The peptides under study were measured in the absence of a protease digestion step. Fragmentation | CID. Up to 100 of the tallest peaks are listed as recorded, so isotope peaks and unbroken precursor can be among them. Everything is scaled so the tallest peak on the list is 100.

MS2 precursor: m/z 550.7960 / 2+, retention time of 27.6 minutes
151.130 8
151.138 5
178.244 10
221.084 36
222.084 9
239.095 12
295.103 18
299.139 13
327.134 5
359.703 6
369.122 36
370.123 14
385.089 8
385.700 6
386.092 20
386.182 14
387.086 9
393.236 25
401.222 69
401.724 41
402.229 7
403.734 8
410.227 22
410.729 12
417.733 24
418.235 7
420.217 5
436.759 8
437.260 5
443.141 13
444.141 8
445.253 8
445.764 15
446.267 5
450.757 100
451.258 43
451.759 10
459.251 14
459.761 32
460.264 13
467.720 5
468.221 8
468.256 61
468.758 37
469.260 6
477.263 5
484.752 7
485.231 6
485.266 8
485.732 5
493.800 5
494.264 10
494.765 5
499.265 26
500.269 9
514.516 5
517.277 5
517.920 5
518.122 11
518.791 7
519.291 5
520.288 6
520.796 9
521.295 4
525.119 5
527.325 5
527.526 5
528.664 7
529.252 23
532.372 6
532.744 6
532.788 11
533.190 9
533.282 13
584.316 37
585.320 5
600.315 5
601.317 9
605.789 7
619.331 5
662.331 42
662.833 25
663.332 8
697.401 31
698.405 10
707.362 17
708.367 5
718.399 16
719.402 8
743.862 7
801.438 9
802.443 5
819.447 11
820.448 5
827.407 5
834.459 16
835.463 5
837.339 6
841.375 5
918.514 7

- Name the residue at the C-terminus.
  F = phenylalanine.

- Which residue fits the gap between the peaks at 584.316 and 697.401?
  The residue mass of leucine or isoleucine (L/I) is 113.084, which matches the gap of 113.085.

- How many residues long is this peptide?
  It contains 9 residues.

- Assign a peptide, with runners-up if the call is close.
  VRAQELHTF [95%]

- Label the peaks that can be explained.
  468.256 (b8++); 468.758 (b8++ iso1); 584.316 (b5+); 697.401 (b6+); 499.265 (y4-H2O+); 417.733 (b7++); 834.459 (b7+); 459.251 (b8-H2O++); 386.182 (y3-H2O+); 698.405 (b6+ iso1); 500.269 (y4-H2O+ iso1); 418.235 (b7++ iso1); 469.260 (b8++ iso2); 585.320 (b5+ iso1); 827.407 (y7-H2O+); 835.463 (b7+ iso1); 517.277 (y4+)

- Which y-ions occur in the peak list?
  y4.

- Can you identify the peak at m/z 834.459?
  The peak at m/z 834.459 belongs to b7+, i.e. the first 7 residues (VRAQELH), charge 1+.